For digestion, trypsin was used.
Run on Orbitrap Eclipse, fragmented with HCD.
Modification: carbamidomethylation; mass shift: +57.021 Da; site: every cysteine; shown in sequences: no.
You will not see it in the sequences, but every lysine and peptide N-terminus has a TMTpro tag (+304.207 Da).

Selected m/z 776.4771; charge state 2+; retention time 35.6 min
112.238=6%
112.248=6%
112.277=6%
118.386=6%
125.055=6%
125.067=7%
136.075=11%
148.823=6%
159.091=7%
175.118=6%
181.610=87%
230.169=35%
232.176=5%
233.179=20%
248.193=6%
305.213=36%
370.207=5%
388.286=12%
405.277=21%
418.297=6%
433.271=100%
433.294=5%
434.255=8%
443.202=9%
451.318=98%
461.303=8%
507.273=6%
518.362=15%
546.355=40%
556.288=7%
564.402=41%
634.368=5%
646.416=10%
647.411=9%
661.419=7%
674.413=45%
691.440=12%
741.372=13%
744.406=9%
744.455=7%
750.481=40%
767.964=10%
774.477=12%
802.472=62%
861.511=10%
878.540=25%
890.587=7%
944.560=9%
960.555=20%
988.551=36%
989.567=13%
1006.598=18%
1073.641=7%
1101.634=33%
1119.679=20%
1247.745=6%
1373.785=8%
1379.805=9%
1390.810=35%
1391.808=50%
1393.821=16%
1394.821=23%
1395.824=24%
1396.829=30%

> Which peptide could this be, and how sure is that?
QIQQWIK (99%)

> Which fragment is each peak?
159.091: immonium W
305.213: whole tag
370.207: int IQQ
405.277: a1
433.271: b1
443.202: int QQW
451.318: y1
518.362: a2
546.355: b2
556.288: int IQQW
564.402: y2
646.416: a3
674.413: b3
750.481: y3
767.964: parent-NH3^2+
774.477: a4
802.472: b4
861.511: y4-NH3
878.540: y4
960.555: a5
988.551: b5
989.567: y5-NH3
1006.598: y5
1073.641: a6
1101.634: b6
1119.679: y6

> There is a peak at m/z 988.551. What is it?
What appears at m/z 988.551 is b5, namely the first 5 residues (QIQQW), charge 1+.

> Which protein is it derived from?
Translation initiation factor IF-3, mitochondrial (MTIF3, Q9H2K0), residues 178 to 184.

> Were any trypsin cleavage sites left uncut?
Count: 0.